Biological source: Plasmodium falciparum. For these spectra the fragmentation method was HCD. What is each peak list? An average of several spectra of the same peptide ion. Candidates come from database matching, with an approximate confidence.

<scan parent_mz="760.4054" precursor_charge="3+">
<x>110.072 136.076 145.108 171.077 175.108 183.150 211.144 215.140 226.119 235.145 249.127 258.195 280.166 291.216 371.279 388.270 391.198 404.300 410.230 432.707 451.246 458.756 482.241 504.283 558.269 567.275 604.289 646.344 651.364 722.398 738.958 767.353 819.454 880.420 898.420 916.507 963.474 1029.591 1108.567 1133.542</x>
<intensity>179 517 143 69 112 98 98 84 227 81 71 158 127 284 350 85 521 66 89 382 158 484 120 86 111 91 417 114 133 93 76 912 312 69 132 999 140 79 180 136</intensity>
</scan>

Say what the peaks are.
y1 291.216, y2 451.246, y4 651.364, y5 722.398, y6 819.454, y6^2 410.230, y7 916.507, y7^2 458.756, y8 1029.591, b4 604.289, b5 767.353, b7 963.474, b9-H2O 1133.542, int. LP-CO 183.150, int. LP 211.144, immonium Y 136.076, tag ion 145.108

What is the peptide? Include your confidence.
(+144.10)-AC(+57.02)LDYPVTSVLPPASLC(+57.02)K(+144.10), 0.99

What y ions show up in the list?
y1, y2, y4, y5, y6, y7 and y8.

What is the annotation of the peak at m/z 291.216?
The ion at m/z 291.216 is y1, corresponding to the last residue (K), charge 1+.

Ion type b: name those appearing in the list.
b4, b5 and b7.